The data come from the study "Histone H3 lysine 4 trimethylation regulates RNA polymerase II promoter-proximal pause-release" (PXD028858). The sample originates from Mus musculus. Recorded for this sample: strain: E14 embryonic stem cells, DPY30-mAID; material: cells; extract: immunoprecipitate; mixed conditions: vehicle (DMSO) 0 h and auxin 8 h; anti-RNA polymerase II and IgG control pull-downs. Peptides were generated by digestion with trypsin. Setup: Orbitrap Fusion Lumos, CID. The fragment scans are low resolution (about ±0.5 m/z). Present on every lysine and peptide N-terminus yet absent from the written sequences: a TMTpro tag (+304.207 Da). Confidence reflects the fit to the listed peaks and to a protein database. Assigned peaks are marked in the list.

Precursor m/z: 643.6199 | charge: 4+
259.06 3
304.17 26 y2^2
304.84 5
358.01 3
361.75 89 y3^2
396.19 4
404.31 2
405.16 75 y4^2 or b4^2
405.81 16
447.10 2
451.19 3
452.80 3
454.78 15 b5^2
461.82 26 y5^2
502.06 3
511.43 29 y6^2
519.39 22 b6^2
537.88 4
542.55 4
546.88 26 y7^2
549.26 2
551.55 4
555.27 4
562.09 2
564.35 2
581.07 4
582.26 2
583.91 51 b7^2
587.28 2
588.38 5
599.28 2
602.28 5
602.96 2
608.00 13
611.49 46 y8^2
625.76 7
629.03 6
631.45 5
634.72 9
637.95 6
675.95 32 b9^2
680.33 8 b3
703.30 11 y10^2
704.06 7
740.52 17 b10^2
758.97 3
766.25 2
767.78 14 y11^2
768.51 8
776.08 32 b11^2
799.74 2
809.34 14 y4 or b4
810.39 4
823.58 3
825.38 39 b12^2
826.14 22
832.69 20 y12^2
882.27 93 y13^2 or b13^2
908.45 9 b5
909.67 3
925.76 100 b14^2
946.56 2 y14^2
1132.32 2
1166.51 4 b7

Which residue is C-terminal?
The residue is arginine (R).

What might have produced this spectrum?
YLVEVEELAEAVLSDKR - confident, 99%

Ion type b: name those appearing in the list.
b3, b5, b6, b7, b9, b10, b11, b12 and b14.